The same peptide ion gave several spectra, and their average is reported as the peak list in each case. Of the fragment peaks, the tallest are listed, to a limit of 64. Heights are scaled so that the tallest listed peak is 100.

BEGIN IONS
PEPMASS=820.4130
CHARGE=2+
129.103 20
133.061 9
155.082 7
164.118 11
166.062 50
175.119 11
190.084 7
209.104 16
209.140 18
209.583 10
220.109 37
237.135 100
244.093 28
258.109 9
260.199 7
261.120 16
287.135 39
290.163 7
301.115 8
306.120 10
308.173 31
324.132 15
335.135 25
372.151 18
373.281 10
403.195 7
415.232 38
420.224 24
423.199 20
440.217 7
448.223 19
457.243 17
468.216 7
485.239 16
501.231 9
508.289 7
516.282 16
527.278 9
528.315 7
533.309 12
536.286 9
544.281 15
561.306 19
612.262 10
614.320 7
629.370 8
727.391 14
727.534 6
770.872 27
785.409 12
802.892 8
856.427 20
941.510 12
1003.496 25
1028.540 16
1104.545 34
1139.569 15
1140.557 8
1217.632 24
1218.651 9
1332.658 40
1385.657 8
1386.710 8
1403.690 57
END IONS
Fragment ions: 175.119 (y1 +R); 727.391 (y6); 856.427 (y7 +E); 1003.496 (y8 +F); 1104.545 (y9 +T); 1217.632 (y10 +L); 1332.658 (y11 +D); 1403.690 (y12 +A); 770.872 (y13(2+) +H); 237.135 (b2 +VH); 308.173 (b3 +A); 423.199 (b4 +D); 536.286 (b5 +L); 1140.557 (b10); 290.163 (b3-18); 448.223 (b8-18(2+)); 209.140 (a2); 508.289 (a5); 209.104 (int HA); 244.093 (int EN); 324.132 (int HAD); 1218.651 (y10+i)
Putative peptide: VHADLTFENLSHTR, very high
Modified residues: none
Source protein: L(+)-tartrate dehydratase subunit alpha (ttdA, P05847)
Protein's organism: Escherichia coli
Order not shown by the fragments: N9-L10, S11-T13

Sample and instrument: The sample material stems from Escherichia coli. Fragmentation mode: HCD.